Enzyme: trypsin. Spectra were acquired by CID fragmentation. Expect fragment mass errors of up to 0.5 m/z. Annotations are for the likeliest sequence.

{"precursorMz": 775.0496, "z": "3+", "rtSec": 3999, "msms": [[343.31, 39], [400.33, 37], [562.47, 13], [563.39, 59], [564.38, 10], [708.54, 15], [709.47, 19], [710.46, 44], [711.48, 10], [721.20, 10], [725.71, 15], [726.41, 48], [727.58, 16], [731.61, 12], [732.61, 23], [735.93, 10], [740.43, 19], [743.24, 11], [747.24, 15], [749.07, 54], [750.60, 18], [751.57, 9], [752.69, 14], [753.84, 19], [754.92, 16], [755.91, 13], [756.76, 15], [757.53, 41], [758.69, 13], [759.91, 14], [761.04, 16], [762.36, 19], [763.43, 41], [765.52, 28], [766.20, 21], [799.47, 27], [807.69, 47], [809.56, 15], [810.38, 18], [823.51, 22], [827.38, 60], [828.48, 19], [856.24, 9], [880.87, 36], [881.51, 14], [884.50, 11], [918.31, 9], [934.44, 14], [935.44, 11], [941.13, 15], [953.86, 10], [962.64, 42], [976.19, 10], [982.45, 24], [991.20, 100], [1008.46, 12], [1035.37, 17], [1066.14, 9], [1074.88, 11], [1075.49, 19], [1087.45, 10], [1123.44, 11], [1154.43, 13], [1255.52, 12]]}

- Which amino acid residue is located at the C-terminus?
  Arginine, R.

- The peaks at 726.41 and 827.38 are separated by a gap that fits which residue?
  Gap of 100.97 observed, consistent with residue mass 101.05 for threonine (T).

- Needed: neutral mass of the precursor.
  In daltons, 2322.127, from (m/z − 1.00728) × 3.

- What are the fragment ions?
  343.31 -> y(3)+ | 400.33 -> y(4)+ | 563.39 -> y(5)+ | 710.46 -> y(6)+ | 823.51 -> y(7)+ | 1008.46 -> y(9)+ | 562.47 -> y(10)++ | 749.07 -> y(13)++ | 856.24 -> y(15)++ | 726.41 -> b(6)+ | 827.38 -> b(7)+ | 807.69 -> b(14)++ | 880.87 -> b(15)++ | 962.64 -> b(16)++ | 991.20 -> b(17)++ | 709.47 -> b(6)-NH3+ | 1066.14 -> b(19)-H2O++ | 799.47 -> y(14)++ or a(7)+ | 564.38 -> y(5)+ M+1 | 711.48 -> y(6)+ M+1 | 727.58 -> b(6)+ M+1 | 828.48 -> b(7)+ M+1

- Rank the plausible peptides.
  QQLNEITPYLDGQLM(ox)YGPAR
Confidence: almost certain
Next best: none close

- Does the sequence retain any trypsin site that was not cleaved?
  There are none.

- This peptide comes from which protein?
  NAD(P)H oxidase (H2O2-forming) (CGI_10025370, K1REJ8), residues 67 to 86; it is shared, with other genes numbering 2.